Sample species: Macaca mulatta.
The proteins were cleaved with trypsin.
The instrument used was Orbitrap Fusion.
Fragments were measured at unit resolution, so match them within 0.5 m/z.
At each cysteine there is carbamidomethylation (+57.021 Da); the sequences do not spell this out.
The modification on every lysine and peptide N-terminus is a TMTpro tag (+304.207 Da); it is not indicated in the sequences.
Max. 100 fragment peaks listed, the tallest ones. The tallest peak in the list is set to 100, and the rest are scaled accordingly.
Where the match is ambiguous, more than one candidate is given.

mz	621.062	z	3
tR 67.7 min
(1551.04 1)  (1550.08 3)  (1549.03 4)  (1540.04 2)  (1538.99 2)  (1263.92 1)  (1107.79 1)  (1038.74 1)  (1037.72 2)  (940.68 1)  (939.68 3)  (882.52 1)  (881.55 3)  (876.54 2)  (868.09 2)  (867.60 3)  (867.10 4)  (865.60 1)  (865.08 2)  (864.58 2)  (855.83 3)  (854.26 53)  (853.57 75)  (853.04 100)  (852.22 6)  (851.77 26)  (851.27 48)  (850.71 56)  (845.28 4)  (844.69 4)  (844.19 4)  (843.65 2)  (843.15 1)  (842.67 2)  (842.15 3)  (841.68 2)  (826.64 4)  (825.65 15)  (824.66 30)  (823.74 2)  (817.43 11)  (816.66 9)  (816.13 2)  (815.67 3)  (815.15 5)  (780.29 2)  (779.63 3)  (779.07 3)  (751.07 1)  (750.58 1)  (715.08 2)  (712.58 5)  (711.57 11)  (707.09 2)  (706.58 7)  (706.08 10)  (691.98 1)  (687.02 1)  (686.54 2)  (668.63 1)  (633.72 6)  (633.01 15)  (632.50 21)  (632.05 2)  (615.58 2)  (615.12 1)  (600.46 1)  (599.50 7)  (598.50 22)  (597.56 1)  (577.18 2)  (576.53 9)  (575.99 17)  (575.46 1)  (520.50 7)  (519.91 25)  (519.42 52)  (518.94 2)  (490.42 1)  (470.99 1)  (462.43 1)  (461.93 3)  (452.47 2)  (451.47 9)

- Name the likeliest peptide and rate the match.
  - GQKDLLFK: almost certain, 99%

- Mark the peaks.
  451.47,y1
452.47,y1 13C
519.42,b4^2
575.99,b5^2
598.50,y2
599.50,y2 13C
632.50,b6^2
686.54,y6^2
706.08,b7^2
711.57,y3
712.58,y3 13C
824.66,y4
825.65,y4 13C
939.68,y5
940.68,y5 13C

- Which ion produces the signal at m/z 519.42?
  m/z 519.42: b4^2, the first 4 residues (GQKD), charge 2+.